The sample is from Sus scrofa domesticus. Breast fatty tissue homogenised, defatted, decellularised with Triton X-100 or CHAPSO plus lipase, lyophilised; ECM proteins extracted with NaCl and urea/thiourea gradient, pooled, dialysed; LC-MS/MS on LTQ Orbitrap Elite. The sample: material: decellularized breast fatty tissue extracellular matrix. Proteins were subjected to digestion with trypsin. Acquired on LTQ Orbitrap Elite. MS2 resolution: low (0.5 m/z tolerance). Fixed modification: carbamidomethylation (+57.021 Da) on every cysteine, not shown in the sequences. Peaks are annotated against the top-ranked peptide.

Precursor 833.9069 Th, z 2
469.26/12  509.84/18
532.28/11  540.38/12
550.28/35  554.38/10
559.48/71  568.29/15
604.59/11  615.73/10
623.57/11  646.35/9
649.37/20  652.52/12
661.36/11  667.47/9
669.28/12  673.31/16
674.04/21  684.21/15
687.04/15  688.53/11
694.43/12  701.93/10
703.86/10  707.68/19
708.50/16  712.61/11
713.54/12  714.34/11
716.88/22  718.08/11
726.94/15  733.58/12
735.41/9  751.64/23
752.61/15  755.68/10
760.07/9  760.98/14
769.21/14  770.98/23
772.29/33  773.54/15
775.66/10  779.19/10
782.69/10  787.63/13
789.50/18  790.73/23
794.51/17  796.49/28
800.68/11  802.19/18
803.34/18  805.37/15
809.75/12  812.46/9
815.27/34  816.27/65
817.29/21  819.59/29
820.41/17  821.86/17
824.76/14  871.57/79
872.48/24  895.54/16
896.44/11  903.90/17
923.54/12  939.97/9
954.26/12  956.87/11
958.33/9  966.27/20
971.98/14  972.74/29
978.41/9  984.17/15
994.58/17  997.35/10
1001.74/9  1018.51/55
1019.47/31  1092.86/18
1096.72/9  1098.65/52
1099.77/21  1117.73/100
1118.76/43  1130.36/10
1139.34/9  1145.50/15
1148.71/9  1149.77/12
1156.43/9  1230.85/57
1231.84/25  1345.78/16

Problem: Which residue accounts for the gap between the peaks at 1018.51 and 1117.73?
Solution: Between the peaks lies a gap of 99.22, matching valine (V), for which the residue mass is 99.07.

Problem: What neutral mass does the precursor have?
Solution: Neutral mass = 2 × (m/z − 1.00728) = 1665.799 Da.

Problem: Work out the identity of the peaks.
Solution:
m/z 550.28: y5
m/z 649.37: y6 +V
m/z 796.49: y7 +F
m/z 895.54: y8 +V
m/z 994.58: y9 +V
m/z 673.31: b6
m/z 772.29: b7 +V
m/z 871.57: b8 +V
m/z 1018.51: b9 +F
m/z 1117.73: b10 +V
m/z 559.48: b10^2
m/z 1230.85: b11 +I
m/z 1345.78: b12 +D
m/z 540.38: b5-H2O
m/z 872.48: b8 iso1
m/z 896.44: y8 iso1
m/z 1019.47: b9 iso1
m/z 1118.76: b10 iso1
m/z 1231.84: b11 iso1

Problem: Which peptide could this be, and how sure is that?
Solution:
#1 RCGALDVVFVIDSSE, probability 99%